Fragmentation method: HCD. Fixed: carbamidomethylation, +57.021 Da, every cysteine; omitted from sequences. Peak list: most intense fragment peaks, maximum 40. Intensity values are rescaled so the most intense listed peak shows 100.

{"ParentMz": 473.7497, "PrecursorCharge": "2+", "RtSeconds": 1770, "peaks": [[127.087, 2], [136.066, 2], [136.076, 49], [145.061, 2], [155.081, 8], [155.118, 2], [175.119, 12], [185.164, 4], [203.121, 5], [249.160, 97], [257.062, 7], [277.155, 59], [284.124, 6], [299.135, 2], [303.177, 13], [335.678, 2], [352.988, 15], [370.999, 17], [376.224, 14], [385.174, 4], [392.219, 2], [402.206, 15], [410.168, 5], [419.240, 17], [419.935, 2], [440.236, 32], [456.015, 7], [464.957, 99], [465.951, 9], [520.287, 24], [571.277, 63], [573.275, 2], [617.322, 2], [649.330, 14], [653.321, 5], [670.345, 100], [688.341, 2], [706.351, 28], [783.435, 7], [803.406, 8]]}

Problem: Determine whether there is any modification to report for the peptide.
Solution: Negative.

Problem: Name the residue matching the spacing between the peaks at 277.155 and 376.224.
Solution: The two peaks differ by 99.069; this matches valine (V), residue mass 99.068.

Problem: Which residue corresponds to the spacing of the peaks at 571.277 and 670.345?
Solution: gap=99.068; residue=valine (V); residue mass=99.068

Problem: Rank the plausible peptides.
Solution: YLVMHQR (confidence 99%)

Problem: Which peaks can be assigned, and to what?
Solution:
  175.119 y1
  303.177 y2
  440.236 y3
  571.277 y4
  670.345 y5
  335.678 y5++
  783.435 y6
  392.219 y6++
  277.155 b2
  376.224 b3
  653.321 y5-NH3
  249.160 a2
  136.076 Imm-Y

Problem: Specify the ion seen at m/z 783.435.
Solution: The peak at m/z 783.435 comes from y6, that is, the last 6 residues (LVMHQR), charge 1+.

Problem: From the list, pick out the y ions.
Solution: y1, y2, y3, y4, y5 and y6.